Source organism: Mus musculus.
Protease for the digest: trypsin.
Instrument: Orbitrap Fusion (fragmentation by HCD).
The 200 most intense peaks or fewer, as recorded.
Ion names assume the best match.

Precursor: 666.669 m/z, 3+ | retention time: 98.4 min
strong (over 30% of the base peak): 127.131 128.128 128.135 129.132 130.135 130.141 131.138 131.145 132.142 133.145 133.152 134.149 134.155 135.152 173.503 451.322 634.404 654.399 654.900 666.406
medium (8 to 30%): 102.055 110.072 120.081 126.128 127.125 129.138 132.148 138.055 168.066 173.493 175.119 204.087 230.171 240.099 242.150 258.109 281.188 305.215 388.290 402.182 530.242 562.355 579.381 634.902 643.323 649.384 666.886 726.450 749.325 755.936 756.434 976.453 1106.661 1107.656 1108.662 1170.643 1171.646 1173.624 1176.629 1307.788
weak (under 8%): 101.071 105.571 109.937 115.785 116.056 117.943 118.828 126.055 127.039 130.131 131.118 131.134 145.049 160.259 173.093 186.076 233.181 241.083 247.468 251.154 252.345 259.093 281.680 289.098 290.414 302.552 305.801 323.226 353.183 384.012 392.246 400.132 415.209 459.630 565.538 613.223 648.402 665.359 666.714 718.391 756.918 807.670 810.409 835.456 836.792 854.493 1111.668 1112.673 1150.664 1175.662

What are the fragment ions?
451.322 y1, 579.381 y2, 726.450 y3, 242.150 b2, 402.182 b3, 530.242 b4, 643.323 b5, 562.355 y2-NH3, 281.680 y2-NH3^2, 101.071 immonium Q, 102.055 immonium E, 120.081 immonium F, 305.215 cleaved tag, 126.128 reporter, 127.125 reporter, 127.131 reporter, 128.128 reporter, 128.135 reporter, 129.132 reporter, 129.138 reporter, 130.131 reporter, 130.135 reporter, 130.141 reporter, 131.134 reporter, 131.138 reporter, 131.145 reporter, 132.142 reporter, 132.148 reporter, 133.145 reporter, 133.152 reporter, 134.149 reporter, 134.155 reporter, 135.152 reporter

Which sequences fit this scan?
{"LQC[+57.0215]QLQENEEFQK[+304.2071]": "99%"}